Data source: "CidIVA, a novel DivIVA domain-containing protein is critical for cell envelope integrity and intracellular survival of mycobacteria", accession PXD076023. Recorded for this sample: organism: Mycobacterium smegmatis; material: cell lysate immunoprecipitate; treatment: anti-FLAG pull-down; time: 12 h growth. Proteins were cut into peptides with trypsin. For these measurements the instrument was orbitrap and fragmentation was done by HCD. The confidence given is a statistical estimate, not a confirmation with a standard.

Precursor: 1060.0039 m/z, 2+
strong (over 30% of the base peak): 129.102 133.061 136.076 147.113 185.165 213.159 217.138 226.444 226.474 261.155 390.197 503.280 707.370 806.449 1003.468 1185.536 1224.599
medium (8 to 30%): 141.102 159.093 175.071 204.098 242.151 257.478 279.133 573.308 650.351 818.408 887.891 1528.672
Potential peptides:
* YPGQITSNMFC(cam)LGFLEGGK | strong
PTMs: carbamidomethylation on C11 | Theoretical neutral mass: 2117.9914 Da | Explained intensity: 42% | Order not shown by the fragments: Y1-L12
Matched peaks: 129.10 -> y1-H2O, 136.08 -> imm(Y), 147.11 -> y1, 261.16 -> y3, 390.20 -> y4, 503.28 -> y5, 650.35 -> y6, 707.37 -> y7